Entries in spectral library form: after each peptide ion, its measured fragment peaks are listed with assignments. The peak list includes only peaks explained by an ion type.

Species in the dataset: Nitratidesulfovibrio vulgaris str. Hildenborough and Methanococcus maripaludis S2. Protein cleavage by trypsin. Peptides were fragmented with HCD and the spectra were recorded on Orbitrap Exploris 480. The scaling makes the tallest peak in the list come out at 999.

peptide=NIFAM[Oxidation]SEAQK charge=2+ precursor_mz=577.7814
(101.07 26)[immonium Q] (120.08 190)[immonium F] (129.10 66)[y1-H2O] (147.11 44)[y1] (191.12 28)[internal FA-CO] (200.14 999)[a2] (219.11 23)[internal FA] (228.13 258)[b2] (233.17 114)[internal IF-CO] (258.15 25)[y2-NH3]
(261.16 34)[internal IF] (275.17 35)[y2] (346.21 66)[y3] (375.20 59)[b3] (390.68 28)[y7^2] (446.24 20)[b4] (464.22 67)[y8^2] (475.25 34)[y4] (562.28 102)[y5] (645.32 67)[y6-CH4SO]
(709.32 168)[y6] (716.36 120)[y7-CH4SO] (763.33 21)[y7-NH3] (780.36 303)[y7] (863.43 359)[y8-CH4SO] (909.42 17)[y8-H2O] (927.43 607)[y8]
Match probability: 0.99

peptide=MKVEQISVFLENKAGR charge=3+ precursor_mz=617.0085
(101.07 232)[immonium Q] (102.06 147)[immonium E] (104.05 237)[immonium M] (120.08 999)[immonium F] (175.12 320)[y1] (508.28 117)[y9-H2O^2] (545.32 120)[y5] (608.83 147)[y11-NH3^2] (611.34 148)[precursor-NH3^3] (674.36 205)[y6]
(745.90 167)[y13^2] (787.45 263)[y7] (795.44 184)[y14^2] (934.52 203)[y8] (1120.62 250)[y10]
Match probability: 0.99

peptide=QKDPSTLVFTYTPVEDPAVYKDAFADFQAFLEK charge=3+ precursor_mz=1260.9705
(120.08 102)[immonium F] (129.10 291)[y1-H2O] (239.15 281)[b2-H2O] (240.13 252)[b2-NH3] (257.16 98)[b2] (276.16 111)[y2] (354.18 130)[b3-H2O] (355.16 194)[b3-NH3] (372.19 437)[b3] (389.24 179)[y3]
(441.20 212)[internal PVED] (536.31 187)[y4] (607.35 186)[y5] (640.30 107)[b6-NH3] (752.40 103)[b7-H2O] (753.38 180)[b7-NH3] (770.41 126)[b7] (851.46 120)[b8-H2O] (852.45 253)[b8-NH3] (869.48 203)[b8]
(882.48 218)[y7] (980.50 617)[y17^2] (981.00 999)[y17^2 iso1] (997.50 118)[y8] (999.52 135)[b9-NH3] (1016.54 98)[b9] (1068.54 159)[y9] (1200.60 259)[y21^2] (1201.10 532)[y21^2 iso1] (1215.61 141)[y10]
(1251.12 115)[y22^2] (1251.62 284)[y22^2 iso1] (1255.30 763)[precursor-NH3^3] (1286.65 143)[y11] (1364.68 95)[b12-NH3] (1381.71 105)[b12] (1383.19 103)[y24^2] (1401.68 213)[y12] (1456.72 167)[y25^2] (1529.76 103)[y13]
Match probability: 0.99

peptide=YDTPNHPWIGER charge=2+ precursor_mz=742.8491
(110.07 84)[immonium H] (136.08 72)[immonium Y] (175.12 100)[y1] (212.10 46)[internal PN] (251.10 33)[a2] (252.11 23)[internal NH] (279.10 154)[b2] (349.16 80)[internal PNH] (361.18 122)[y3] (379.20 23)[y6^2]
(380.15 54)[b3] (438.73 33)[y7-H2O^2] (447.73 124)[y7^2] (450.21 42)[internal TPNH] (474.27 58)[y4] (504.75 59)[y8^2] (544.77 94)[y9-NH3^2] (553.28 488)[y9^2] (594.80 67)[y10-H2O^2] (595.30 67)[y10-NH3^2]
(603.81 551)[y10^2] (652.32 23)[y11-H2O^2] (652.82 25)[y11-H2O^2 iso1] (660.35 64)[y5] (661.32 65)[y11^2] (700.30 144)[a6] (710.29 40)[b6-H2O] (728.30 140)[b6] (733.84 170)[precursor-H2O^2] (740.37 25)[y6-NH3]
(757.40 999)[y6] (894.46 175)[y7] (1008.51 93)[y8] (1011.43 30)[b8] (1105.56 255)[y9] (1124.51 32)[b9]
Match probability: 0.99

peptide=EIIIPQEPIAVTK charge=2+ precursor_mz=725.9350
(102.06 24)[a1] (129.10 82)[y1-H2O] (130.09 15)[y1-NH3] (147.11 32)[y1] (199.18 56)[internal II-CO] (215.14 194)[a2] (225.12 42)[b2-H2O] (226.12 44)[internal PQ] (227.18 27)[internal II] (243.13 492)[b2]
(248.16 28)[y2] (282.18 16)[internal PIA] (338.21 101)[b3-H2O] (355.16 96)[internal PQE] (356.22 438)[b3] (381.25 27)[internal PIAV] (418.27 28)[y4] (441.31 20)[a4] (469.31 29)[b4] (483.27 23)[y9-NH3^2]
(491.78 280)[y9^2] (548.33 30)[y10^2] (565.30 35)[internal PQEPI] (628.41 173)[y6] (636.34 79)[internal PQEPIA] (757.45 68)[y7] (868.48 18)[y8-NH3] (885.51 43)[y8] (964.55 22)[y9-H2O] (982.56 999)[y9]
(1095.65 107)[y10] (1208.73 42)[y11]
Match probability: 0.99